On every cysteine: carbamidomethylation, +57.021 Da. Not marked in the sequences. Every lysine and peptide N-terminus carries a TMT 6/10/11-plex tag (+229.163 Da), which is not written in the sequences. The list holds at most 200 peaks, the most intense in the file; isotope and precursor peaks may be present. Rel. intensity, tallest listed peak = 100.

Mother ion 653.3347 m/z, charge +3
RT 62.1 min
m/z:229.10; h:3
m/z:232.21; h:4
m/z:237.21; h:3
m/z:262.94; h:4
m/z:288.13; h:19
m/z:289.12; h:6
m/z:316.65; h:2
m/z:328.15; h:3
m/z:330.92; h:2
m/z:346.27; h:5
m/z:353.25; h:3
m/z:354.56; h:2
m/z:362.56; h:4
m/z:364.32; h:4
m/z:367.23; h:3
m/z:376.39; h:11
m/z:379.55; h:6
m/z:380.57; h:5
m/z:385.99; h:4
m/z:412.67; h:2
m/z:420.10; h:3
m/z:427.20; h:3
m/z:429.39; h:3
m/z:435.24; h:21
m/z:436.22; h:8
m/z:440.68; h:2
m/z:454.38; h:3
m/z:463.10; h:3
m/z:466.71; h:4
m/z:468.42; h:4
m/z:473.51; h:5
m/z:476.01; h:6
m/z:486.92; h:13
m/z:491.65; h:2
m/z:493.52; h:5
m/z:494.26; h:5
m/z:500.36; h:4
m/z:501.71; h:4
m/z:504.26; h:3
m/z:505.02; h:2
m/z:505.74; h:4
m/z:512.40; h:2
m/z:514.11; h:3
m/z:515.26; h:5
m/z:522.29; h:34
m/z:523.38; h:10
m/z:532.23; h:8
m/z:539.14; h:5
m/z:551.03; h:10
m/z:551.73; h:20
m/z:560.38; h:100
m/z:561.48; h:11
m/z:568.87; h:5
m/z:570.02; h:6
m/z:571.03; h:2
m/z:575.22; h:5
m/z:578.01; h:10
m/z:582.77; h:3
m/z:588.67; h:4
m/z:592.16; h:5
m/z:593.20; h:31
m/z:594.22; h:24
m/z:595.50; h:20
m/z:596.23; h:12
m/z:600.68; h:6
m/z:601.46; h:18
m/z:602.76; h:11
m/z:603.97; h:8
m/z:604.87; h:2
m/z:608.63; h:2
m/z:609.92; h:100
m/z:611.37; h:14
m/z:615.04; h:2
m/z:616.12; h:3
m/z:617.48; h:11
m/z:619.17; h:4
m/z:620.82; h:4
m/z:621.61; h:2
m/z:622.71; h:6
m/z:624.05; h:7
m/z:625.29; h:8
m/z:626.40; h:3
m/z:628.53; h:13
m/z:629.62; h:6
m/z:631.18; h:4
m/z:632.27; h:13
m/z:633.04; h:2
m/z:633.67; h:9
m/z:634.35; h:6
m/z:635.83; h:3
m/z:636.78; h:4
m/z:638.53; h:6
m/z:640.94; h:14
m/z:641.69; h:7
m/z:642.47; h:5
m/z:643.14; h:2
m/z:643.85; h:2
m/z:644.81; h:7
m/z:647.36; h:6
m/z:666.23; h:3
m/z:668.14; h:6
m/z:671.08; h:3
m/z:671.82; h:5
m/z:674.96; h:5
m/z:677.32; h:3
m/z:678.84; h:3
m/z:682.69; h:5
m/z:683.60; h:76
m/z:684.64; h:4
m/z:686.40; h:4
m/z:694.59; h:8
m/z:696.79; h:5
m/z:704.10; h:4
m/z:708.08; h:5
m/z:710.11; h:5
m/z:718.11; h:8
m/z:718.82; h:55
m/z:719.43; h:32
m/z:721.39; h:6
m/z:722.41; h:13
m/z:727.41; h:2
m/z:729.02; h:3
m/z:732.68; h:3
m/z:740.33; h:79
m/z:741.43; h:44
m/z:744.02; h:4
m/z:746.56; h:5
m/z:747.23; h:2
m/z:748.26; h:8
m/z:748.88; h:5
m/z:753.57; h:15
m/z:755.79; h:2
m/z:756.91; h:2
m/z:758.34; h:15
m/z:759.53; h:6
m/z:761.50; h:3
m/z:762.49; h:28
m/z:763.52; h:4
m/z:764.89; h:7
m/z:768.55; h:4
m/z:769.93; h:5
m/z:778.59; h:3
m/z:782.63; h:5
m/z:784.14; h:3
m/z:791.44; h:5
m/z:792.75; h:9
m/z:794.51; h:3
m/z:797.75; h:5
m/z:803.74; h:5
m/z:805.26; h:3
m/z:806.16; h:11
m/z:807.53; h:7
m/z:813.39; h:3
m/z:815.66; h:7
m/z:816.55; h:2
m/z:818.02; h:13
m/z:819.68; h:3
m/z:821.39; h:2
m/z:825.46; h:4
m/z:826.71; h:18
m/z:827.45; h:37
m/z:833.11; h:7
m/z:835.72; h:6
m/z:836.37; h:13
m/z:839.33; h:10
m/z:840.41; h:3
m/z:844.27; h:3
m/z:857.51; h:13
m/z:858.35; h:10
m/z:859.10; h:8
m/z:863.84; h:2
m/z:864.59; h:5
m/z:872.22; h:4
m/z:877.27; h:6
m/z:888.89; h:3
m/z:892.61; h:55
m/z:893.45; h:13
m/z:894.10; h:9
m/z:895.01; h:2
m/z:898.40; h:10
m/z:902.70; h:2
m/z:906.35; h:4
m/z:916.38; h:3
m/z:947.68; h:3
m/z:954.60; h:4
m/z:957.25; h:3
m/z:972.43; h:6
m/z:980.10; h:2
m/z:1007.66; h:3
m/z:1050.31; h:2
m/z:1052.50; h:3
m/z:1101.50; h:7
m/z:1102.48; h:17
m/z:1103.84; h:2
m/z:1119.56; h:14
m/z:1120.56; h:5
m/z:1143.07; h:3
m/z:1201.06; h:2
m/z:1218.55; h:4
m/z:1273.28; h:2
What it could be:
1. GVEQDVDM(+15.99)VFASFIR: 99%
Modifications: oxidation on M8 | Calculated mass: 1956.9818 Da | Bond coverage: 11 of 14 | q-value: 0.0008 | From protein: Pyruvate kinase PKM (PKM, P14618) | Position in protein: 232-246 | Organism: Homo sapiens | Order not fixed by the main ion series: G1-E3, Q4-D5
Annotated peaks:
288.13 y2
435.24 y3
436.22 y3 13C
486.92 b7++
515.26 b3
522.29 y4
523.38 y4 13C
560.38 b8++
593.20 y5
609.92 b9++
625.29 b4-H2O
626.40 b4-H2O 13C
683.60 b10++
718.82 b11++
722.41 y12++ or y6-H2O
740.33 y6
741.43 y6 13C
758.34 b5
759.53 b5 13C
762.49 b12++
836.37 y14++ or b13++
839.33 y7 or b6-H2O
857.51 b6
892.61 b14++
972.43 b7
1102.48 b8-NH3
1119.56 b8
1120.56 b8 13C
1218.55 b9

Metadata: The sample under study is from Homo sapiens. The sample: material: cell line lysate. Digestion protease: trypsin. The mass spectrometer used was Orbitrap Fusion, with CID as the fragmentation method. Expect fragment mass errors of up to 0.5 m/z.